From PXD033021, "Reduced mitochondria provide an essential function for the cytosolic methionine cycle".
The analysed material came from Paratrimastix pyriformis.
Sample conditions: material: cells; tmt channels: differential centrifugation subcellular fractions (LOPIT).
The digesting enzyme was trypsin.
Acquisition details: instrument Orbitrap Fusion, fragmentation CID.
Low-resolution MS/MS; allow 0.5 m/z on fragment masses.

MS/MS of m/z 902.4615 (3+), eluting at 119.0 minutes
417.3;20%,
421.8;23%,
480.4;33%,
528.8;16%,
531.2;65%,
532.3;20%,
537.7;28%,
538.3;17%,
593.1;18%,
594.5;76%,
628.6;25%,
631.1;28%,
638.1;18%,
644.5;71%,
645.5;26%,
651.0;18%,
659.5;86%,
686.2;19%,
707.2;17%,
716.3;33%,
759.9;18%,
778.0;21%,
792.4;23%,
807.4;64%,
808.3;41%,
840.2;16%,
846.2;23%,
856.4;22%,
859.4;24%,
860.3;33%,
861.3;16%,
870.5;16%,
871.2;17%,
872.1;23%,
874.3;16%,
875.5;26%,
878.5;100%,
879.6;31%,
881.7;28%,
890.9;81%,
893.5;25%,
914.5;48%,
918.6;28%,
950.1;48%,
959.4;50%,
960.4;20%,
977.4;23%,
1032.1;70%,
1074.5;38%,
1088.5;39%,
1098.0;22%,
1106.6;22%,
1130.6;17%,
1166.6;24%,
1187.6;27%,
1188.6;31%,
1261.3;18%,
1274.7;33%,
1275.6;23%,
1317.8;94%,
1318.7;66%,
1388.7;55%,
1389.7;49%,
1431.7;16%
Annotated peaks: 417.3 y3 +ELR, 531.2 y4 +N, 644.5 y5 +L, 807.4 y6 +Y, 878.5 y7 +A, 977.4 y8 +V, 1317.8 y11 +PDQ, 659.5 y11^2, 1431.7 y12 +N, 716.3 y12^2, 759.9 y13^2 +S, 874.3 y15^2 +DL, 860.3 b6, 959.4 b7 +V, 1074.5 b8 +D, 1187.6 b9 +L, 1274.7 b10 +S, 1388.7 b11 +N, 914.5 b15^2, 950.1 b16^2 +A, 1088.5 b18^2 +YL, 532.3 y4 M+1, 645.5 y5 M+1, 808.3 y6 M+1, 861.3 b6 M+1, 879.6 y7 M+1, 960.4 b7 M+1, 1275.6 b10 M+1, 1318.7 y11 M+1, 1389.7 b11 M+1
Candidate: [+229.1629]-DASQTQVDLSNPDQVAYLNELR [99%]
PTMs: a TMT 6/10/11-plex tag on the N-terminus
Molecular formula: C112[13C]4H186N31[15N]O42
Precursor error: +4.4 ppm
Matched intensity: 58%
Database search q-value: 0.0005
Protein: Importin subunit beta-1 (PAPYR_1451, A0ABQ8USY4)
Neutral mass: 2704.363 Da
Order not shown by the fragments: D1-Q6, P12-Q14, E20-R22